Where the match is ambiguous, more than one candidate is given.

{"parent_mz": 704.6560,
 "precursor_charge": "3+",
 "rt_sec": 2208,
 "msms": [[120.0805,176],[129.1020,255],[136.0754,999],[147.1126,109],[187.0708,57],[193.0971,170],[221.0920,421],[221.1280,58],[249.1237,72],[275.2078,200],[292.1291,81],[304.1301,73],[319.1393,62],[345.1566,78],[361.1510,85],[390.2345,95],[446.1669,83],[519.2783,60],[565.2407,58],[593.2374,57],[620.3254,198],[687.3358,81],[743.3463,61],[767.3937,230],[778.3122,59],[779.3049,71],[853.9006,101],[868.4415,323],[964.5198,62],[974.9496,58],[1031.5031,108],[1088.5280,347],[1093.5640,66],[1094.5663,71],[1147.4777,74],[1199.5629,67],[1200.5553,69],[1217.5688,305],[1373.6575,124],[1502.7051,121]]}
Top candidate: YGANGFEGVEGYTFTEDKK, 0.99
Mods: none | Molecular formula: C95H134N22O33 | Monoisotopic mass: 2110.9484 Da | Precursor mass error: -1.0 ppm | Intensity explained: 89% | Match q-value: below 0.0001 | Taxon: Prevotella intermedia
Peak labels:
ion	m/z
F immonium	120.08
y1-18	129.10
Y immonium	136.08
y1	147.11
EG internal	187.07
a2	193.10
b2	221.09
TF-28 internal	221.13
TF internal	249.12
y2	275.21
b3	292.13
NGF internal	319.14
y3	390.23
b5-17	446.17
y4	519.28
b6-17	593.24
y5	620.33
y12(2+)	687.34
y13-17(2+)	743.35
y6	767.39
b8-18	778.31
b8-17	779.30
y15(2+)	853.90
y7	868.44
y18(2+)	974.95
y8	1031.50
y9	1088.53
y10-18	1199.56
y10	1217.57
y12	1373.66
y13	1502.71

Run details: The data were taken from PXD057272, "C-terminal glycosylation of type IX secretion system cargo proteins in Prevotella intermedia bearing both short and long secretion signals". Source organism: Prevotella intermedia ATCC 25611 = DSM 20706. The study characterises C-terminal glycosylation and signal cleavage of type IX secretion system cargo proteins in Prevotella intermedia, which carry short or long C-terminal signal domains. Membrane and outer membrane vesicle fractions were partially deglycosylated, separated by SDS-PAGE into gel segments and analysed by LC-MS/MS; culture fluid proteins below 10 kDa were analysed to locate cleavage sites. Conditions of this sample: strain: ATCC 25611; medium: brain-heart infusion and tryptic soy broth with hemin, vitamin K and cysteine; time: 24 h growth. Proteins were proteolysed with trypsin. The measurements were made on Orbitrap Fusion Lumos.